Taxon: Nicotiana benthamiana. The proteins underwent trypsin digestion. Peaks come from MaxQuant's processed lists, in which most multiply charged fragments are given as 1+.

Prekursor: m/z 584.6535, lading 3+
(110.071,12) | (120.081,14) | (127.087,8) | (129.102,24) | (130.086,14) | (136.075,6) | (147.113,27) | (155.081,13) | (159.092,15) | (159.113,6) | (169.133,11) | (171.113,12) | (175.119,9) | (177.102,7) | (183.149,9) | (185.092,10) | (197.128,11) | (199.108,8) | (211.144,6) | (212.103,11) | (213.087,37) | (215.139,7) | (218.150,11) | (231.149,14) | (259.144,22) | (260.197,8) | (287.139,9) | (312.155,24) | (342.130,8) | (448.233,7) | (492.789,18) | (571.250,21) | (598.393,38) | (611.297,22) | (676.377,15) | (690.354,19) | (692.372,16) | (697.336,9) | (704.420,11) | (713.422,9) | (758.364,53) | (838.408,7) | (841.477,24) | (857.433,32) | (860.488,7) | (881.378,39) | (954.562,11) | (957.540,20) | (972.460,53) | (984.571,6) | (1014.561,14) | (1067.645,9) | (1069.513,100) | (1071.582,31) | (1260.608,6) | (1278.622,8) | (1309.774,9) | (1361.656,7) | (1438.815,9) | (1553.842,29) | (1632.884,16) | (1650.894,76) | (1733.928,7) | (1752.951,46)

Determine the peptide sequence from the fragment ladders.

The precursor at m/z 584.6535 with charge 3+ has a neutral mass of 1750.939 Da.

Starting from water plus a proton (19.018), the y series reads from the C-terminus:
y1 147.113: +128.095 = K
y2 260.197: +113.084 = L/I
y? 704.420: +444.223 = a gap, not read here
y? 841.477: +137.057 = H
y? 954.562: +113.085 = L/I
y? 1067.645: +113.083 = L/I
y? 1309.774: +242.129 = perhaps E + L/I, or K + N (order unknown)
y? 1438.815: +129.041 = E
y? 1553.842: +115.027 = D
y? 1650.894: +97.052 = P
Intact peptide (MH+) less the final y ion: 101.05 = T

Starting from a proton (1.007), the b series reads from the N-terminus:
b2 199.108: +198.101 = perhaps P + T (order unknown)
b? 1278.622: +1079.514 = a gap, not read here

Joining the ladders at b 1278.622 and y 704.420: 230.09 = perhaps E + T (order unknown)
Joining the ladders at b 1278.622 and y 260.197: 214.13 = perhaps L/I + T (order unknown)

Combined: TPDE<242.129>LLH<230.09><214.13>LK. These steps give only the mass of each gap. Leu and Ile weigh the same, so both are written L.

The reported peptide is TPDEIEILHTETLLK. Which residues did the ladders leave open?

242.129 Da is IE, whose residues add up to 242.127.
230.09 Da is TE, whose residues add up to 230.090.
214.13 Da is TL, whose residues add up to 214.132.
Calculated mass 1750.935 Da; observed 1750.939 Da.

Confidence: very high
Matched peaks:
147.113 → y1
260.197 → y2
704.420 → y6
841.477 → y7
954.562 → y8
1067.645 → y9
1309.774 → y11
1438.815 → y12
1553.842 → y13
1650.894 → y14
199.108 → b2
1278.622 → b11
129.102 → y1-H2O
130.086 → y1-NH3
1632.884 → y14-H2O
1260.608 → b11-H2O
1361.656 → b12-H2O
171.113 → a2
342.130 → int(PDE)
697.336 → int(PDEIEI)
110.071 → imm. H